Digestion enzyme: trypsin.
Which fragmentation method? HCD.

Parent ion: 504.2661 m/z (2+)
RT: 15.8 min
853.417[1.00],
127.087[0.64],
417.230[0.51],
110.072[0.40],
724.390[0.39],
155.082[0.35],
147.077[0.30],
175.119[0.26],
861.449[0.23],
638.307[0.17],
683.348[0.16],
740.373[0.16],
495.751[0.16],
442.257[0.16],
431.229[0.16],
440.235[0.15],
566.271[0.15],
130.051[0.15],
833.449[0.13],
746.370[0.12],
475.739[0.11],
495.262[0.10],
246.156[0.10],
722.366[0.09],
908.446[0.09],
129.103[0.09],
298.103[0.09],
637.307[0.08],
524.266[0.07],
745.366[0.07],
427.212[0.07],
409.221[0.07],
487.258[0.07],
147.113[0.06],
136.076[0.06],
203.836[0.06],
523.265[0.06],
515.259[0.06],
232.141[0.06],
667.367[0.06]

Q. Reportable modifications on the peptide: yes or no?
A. No, none to report.

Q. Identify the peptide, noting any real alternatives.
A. VWRPGAGHQ
How sure: 0.90
Alternative assignments: n/a

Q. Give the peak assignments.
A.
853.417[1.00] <n/a>,
127.087[0.64] <n/a>,
417.230[0.51] <n/a>,
110.072[0.40] <immonium H>,
724.390[0.39] <b7>,
155.082[0.35] <n/a>,
147.077[0.30] <y1>,
175.119[0.26] <n/a>,
861.449[0.23] <b8>,
638.307[0.17] <n/a>,
683.348[0.16] <n/a>,
740.373[0.16] <n/a>,
495.751[0.16] <parent-NH3(2+)>,
442.257[0.16] <b3>,
431.229[0.16] <b8(2+)>,
440.235[0.15] <n/a>,
566.271[0.15] <y6>,
130.051[0.15] <y1-NH3>,
833.449[0.13] <a8>,
746.370[0.12] <n/a>,
475.739[0.11] <n/a>,
495.262[0.10] <parent-H2O(2+)>,
246.156[0.10] <n/a>,
722.366[0.09] <y7>,
908.446[0.09] <y8>,
129.103[0.09] <n/a>,
298.103[0.09] <n/a>,
637.307[0.08] <n/a>,
524.266[0.07] <n/a>,
745.366[0.07] <n/a>,
427.212[0.07] <n/a>,
409.221[0.07] <n/a>,
487.258[0.07] <n/a>,
147.113[0.06] <n/a>,
136.076[0.06] <n/a>,
203.836[0.06] <n/a>,
523.265[0.06] <n/a>,
515.259[0.06] <n/a>,
232.141[0.06] <n/a>,
667.367[0.06] <b6>